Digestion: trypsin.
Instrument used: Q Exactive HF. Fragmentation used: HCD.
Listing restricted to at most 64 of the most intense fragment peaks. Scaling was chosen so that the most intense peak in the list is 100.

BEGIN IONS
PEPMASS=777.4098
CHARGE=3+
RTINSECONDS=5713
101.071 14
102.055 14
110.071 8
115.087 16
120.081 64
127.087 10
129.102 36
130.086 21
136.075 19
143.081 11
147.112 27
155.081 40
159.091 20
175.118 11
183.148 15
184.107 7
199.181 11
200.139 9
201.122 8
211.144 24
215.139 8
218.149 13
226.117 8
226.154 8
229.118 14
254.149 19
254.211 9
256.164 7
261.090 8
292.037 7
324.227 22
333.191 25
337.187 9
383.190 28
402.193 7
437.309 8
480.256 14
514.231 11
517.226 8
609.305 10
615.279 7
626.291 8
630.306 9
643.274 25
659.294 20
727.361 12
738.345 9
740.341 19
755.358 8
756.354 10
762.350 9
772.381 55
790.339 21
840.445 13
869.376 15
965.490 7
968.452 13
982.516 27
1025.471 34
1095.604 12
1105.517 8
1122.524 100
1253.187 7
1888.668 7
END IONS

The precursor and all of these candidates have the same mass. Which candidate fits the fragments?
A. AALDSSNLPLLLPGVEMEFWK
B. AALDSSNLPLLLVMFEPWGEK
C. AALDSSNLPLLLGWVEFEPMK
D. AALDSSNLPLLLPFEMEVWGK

Answer: A
For the b and y ions, the match counts are 15 for A, 8 for B, 8 for C and 9 for D.

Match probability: 0.99
Interpreted peaks: 102.055: imm. E, 115.087: a2, 120.081: imm. F, 127.087: int PG-CO, 129.102: y1-H2O, 130.086: y1-NH3, 143.081: b2, 147.112: y1, 155.081: int PG, 159.091: imm. W, 183.148: int LP-CO, 201.122: int LD-CO, 211.144: int LP, 229.118: int LD, 254.149: int PGV, 256.164: b3, 261.090: int EM, 324.227: int LPL, 333.191: y2, 383.190: int PGVE, 437.309: int LPLL, 480.256: y3, 514.231: int PGVEM, 609.305: y4, 643.274: int PGVEME, 659.294: b7, 740.341: y5, 755.358: b8-NH3, 772.381: b8, 869.376: y6, 965.490: b10-NH3, 968.452: y7, 982.516: b10, 1025.471: y8, 1095.604: b11, 1122.524: y9